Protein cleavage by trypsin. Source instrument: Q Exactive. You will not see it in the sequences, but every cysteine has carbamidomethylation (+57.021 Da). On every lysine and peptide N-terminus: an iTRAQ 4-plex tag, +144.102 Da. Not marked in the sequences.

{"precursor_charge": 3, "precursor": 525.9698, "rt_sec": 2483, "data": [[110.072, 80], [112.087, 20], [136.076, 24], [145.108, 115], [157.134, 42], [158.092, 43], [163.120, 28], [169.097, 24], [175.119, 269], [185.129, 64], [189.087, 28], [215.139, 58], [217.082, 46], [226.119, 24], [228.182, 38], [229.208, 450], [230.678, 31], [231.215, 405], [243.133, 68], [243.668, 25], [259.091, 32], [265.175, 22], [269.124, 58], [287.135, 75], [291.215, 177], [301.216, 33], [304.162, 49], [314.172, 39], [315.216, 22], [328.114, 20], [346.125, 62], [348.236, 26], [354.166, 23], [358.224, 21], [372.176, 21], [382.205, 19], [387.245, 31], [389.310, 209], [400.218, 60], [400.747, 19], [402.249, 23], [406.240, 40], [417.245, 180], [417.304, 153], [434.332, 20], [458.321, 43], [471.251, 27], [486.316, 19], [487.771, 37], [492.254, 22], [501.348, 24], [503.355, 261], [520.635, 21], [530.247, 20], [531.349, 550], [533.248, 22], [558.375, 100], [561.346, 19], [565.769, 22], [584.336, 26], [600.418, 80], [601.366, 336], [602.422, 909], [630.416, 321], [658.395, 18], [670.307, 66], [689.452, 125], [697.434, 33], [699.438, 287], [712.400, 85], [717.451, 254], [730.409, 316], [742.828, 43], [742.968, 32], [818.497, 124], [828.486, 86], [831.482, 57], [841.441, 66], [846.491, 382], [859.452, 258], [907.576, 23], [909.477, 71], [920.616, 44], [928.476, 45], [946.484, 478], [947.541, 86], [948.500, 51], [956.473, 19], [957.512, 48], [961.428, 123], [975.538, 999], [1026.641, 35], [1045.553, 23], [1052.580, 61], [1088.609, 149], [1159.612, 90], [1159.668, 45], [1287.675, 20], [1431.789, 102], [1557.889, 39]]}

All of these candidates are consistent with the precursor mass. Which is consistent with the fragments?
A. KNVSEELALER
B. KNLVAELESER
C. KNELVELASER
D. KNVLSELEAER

KNVSEELALER, option A.

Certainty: 0.99
Fragment matches:
mz,ion
112.087,R-17 immonium
145.108,cleaved tag
157.134,internal LA-28
158.092,y_1-17
175.119,y_1
185.129,internal LA
189.087,internal SE-28
215.139,internal EL-28
217.082,internal SE
243.133,internal EL
259.091,internal EE
287.135,y_2-17
304.162,y_2
314.172,internal ELA
328.114,internal SEE-18
346.125,internal SEE
354.166,internal EEL-18
372.176,internal EEL
389.310,a_1
400.218,y_3-17
417.245,y_3
417.304,b_1
503.355,a_2
531.349,b_2
584.336,y_5-17
601.366,y_5
602.422,a_3
630.416,b_3
689.452,a_4
699.438,b_4-18
712.400,y_6-18
717.451,b_4
730.409,y_6
818.497,a_5
828.486,b_5-18
841.441,y_7-18
846.491,b_5
859.452,y_7
928.476,y_8-18
946.484,y_8
947.541,a_6
975.538,b_6
1045.553,y_9
1088.609,b_7